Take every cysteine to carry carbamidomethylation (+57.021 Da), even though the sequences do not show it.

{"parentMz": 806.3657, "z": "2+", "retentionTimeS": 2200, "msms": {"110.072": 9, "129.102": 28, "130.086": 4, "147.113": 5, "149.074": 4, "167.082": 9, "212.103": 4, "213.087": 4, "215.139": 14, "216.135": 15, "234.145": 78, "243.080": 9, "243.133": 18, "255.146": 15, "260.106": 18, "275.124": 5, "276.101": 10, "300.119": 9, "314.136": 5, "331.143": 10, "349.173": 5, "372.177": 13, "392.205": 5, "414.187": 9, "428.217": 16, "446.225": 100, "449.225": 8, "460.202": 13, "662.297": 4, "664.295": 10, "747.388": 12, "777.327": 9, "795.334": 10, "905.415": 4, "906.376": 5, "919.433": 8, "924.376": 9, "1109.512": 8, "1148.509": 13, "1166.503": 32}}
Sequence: LEEMGFKDTDPDSK
Assignment confidence: 0.99
Could also be: none found
Molecular formula: C68H106N16O27S; Theoretical neutral mass: 1610.7134 Da; Matched intensity: 68%; Backbone bonds with an ion: 10 of 13; Neutral mass: 1610.717 Da; Order not fixed by the main ion series: L1-E2, G5-F6, T9-D10
Interpreted peaks: y4 = 446.225, y2 = 234.145, b10 = 1166.503, y1-H2O = 129.102, b2 = 243.133, y4-H2O = 428.217, y2-H2O = 216.135, a2 = 215.139, b3 = 372.177, int. KDTD = 460.202, y7 = 777.327, int. PDS = 300.119, y10 = 1109.512, y1 = 147.113, y3 = 349.173, int. TDP = 314.136, y6 = 662.297, int. DP = 213.087, y1-NH3 = 130.086, y8 = 905.415

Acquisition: Species sampled: Homo sapiens. The enzyme used for digestion was trypsin. The peptide ions were fragmented by HCD.